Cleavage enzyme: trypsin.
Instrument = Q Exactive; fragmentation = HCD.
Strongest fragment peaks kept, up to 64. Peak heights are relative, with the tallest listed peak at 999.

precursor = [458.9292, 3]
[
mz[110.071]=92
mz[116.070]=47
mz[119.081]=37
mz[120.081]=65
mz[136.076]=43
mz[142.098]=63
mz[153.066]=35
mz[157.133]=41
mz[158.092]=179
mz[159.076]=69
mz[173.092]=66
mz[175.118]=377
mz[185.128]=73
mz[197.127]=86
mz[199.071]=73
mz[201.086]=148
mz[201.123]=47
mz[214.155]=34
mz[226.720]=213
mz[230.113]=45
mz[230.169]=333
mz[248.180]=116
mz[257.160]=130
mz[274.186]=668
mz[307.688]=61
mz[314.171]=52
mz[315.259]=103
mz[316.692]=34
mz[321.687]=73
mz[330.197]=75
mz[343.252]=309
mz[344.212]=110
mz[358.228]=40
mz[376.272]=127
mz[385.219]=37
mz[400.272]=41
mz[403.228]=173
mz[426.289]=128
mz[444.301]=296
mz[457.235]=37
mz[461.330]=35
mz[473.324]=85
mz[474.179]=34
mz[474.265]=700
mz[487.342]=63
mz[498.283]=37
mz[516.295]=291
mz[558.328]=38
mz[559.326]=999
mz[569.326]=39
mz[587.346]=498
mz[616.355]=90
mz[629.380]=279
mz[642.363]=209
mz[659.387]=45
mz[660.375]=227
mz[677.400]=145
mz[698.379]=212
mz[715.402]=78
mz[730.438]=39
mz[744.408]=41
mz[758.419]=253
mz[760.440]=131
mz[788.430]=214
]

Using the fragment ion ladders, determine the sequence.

In neutral form, the 3+ precursor at m/z 458.9292 has a mass of 1373.766 Da.

The y-ion series, read from the C-terminus, with a start of 19.018 (water plus a proton):
y1 175.118: +156.100 = R
y2 274.186: +99.068 = V
y3 403.228: +129.042 = E
y4 474.265: +71.037 = A
y5 587.346: +113.081 = L/I
y6 715.402: +128.056 = Q
Subtract the last y ion from the whole peptide (MH+): 659.37 = a stretch that the mass alone does not identify

Beginning at a proton (1.007), read the b ions from the N-terminus:
b1 343.252: +342.245 = L/I with the terminal +229.16
b2 444.301: +101.049 = T
b3 559.326: +115.025 = D
b4 660.375: +101.049 = T
b5 788.430: +128.055 = Q

Calculated mass 1373.772 Da; matched peptide [TMT6plex]-LTDTQLAEVR. Telling L from I takes more than these masses.

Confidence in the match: 0.99
Peaks accounted for: 157.133 (internal LA-CO), 158.092 (y1-NH3), 173.092 (internal AE-CO), 175.118 (y1), 185.128 (internal LA), 201.086 (internal AE), 230.113 (internal TQ), 230.169 (whole tag), 257.160 (y2-NH3), 274.186 (y2), 314.171 (internal LAE), 315.259 (a1), 343.252 (b1), 385.219 (y3-H2O), 403.228 (y3), 426.289 (b2-H2O), 444.301 (b2), 457.235 (y4-NH3), 474.265 (y4), 559.326 (b3), 587.346 (y5), 642.363 (b4-H2O), 660.375 (b4), 698.379 (y6-NH3), 715.402 (y6), 760.440 (a5), 788.430 (b5)